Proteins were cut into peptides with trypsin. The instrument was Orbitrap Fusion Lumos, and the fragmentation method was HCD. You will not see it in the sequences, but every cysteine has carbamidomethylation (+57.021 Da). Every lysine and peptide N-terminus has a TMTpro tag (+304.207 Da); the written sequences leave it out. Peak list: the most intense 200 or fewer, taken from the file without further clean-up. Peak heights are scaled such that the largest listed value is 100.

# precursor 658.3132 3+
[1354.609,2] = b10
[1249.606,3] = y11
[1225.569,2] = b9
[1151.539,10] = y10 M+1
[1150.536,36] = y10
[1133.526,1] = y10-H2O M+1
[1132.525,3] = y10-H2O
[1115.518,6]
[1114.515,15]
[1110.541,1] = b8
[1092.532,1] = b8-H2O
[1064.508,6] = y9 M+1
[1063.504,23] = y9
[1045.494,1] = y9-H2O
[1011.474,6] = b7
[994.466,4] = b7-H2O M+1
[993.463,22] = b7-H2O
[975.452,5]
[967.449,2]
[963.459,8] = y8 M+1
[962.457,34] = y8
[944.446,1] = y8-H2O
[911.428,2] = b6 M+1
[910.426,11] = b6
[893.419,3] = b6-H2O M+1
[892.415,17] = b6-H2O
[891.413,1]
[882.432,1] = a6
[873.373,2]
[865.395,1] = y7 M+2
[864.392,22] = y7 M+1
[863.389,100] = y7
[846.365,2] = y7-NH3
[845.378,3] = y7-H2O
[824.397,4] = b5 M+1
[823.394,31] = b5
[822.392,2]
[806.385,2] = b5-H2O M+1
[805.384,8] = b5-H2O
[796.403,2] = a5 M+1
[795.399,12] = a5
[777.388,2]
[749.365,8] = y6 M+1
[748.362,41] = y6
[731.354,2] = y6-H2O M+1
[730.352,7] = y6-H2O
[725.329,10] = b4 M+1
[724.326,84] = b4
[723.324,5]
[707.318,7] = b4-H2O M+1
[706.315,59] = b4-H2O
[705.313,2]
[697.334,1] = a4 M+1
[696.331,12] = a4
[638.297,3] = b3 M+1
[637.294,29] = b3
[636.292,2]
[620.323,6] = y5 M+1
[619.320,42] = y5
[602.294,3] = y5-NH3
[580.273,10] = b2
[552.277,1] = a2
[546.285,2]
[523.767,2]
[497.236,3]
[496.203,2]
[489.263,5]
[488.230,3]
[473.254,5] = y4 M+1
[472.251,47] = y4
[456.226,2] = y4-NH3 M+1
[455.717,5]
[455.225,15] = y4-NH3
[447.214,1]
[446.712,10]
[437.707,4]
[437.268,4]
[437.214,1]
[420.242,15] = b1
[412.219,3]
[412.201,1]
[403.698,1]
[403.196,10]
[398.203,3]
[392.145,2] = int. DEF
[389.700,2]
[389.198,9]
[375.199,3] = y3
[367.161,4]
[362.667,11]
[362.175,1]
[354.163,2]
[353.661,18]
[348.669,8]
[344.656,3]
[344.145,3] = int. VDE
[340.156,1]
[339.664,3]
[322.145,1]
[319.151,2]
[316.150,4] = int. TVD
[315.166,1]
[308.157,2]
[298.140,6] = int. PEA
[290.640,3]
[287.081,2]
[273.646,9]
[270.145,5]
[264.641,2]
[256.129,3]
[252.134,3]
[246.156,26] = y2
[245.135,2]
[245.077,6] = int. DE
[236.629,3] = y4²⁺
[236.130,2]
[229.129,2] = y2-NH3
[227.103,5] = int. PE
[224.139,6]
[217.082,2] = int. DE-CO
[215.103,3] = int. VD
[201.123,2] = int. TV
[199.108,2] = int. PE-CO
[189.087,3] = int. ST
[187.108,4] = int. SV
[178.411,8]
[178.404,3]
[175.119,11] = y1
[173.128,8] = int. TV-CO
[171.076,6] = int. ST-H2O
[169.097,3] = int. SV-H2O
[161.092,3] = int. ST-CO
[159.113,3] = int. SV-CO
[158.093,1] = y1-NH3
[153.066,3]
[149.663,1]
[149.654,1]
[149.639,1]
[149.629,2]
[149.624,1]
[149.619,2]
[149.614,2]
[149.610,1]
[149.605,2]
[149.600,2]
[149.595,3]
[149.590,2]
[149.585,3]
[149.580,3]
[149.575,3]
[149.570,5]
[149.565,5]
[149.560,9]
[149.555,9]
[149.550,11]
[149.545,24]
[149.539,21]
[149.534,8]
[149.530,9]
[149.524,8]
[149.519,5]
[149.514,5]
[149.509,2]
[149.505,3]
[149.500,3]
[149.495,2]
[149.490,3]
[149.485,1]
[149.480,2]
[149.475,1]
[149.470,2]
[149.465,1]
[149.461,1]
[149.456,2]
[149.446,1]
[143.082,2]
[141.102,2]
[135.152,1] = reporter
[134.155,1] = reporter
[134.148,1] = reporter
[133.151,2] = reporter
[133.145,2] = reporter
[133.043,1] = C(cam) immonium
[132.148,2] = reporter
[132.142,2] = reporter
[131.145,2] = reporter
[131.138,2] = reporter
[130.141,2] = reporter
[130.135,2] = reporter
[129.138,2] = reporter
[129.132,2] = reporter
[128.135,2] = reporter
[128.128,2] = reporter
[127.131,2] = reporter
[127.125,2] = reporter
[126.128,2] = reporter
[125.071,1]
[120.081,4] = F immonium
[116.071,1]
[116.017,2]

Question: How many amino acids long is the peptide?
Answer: It has 15 residues.

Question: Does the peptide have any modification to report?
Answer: The answer is no.

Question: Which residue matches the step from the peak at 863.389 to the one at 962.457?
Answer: Delta = 99.068; match: valine (V) (residue mass 99.068).

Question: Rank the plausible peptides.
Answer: DCGSVSTVDEFPEAR
Probability: 99%

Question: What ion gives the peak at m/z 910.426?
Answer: It is b6 at m/z 910.426: the first 6 residues (DCGSVS), charge 1+.

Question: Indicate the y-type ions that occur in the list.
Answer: y1, y2, y3, y4, y5, y6, y7, y8, y9, y10 and y11.

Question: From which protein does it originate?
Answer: OTU domain-containing protein 4 (OTUD4, Q01804), residues 902 to 916.